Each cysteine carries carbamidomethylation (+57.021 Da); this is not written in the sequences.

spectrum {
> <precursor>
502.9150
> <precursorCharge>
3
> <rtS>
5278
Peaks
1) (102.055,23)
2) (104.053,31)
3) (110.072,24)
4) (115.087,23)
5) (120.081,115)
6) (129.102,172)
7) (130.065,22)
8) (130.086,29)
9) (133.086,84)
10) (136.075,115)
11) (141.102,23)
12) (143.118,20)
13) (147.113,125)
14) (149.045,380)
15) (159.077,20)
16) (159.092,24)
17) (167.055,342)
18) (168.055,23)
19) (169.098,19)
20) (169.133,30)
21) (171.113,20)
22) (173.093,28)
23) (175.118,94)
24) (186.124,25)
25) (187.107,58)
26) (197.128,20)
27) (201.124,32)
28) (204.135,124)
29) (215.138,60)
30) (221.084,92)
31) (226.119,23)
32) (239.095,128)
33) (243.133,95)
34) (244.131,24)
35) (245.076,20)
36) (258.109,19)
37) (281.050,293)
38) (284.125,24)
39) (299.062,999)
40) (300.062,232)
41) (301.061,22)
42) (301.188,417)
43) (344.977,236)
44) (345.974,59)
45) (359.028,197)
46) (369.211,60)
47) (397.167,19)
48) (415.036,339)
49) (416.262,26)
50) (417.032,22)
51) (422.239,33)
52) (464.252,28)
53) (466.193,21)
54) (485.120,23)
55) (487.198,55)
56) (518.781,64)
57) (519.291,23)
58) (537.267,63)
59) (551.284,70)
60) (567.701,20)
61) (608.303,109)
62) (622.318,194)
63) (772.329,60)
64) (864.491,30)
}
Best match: IEEDLGDIASYPGK
Confidence: 99%
Alternative assignments: none found
Modifications: none | Elemental formula: C66H103N15O25 | Intensity explained: 26% | Measured neutral mass: 1505.723 Da | Order not fixed by the main ion series: I1-E2, E3-D4, L5-D7
Explained peaks: 102.055 -> imm E, 129.102 -> y1-H2O, 130.086 -> y1-NH3, 136.075 -> imm Y, 147.113 -> y1, 186.124 -> y2-H2O, 187.107 -> y2-NH3, 204.135 -> y2, 215.138 -> a2, 243.133 -> b2, 301.188 -> y3, 464.252 -> y4, 487.198 -> b4, 551.284 -> y5, 622.318 -> y6, 772.329 -> b7

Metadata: The peptides come from proteins digested with trypsin. The peptide ions were fragmented by HCD; the mass spectrometer was Q Exactive HF.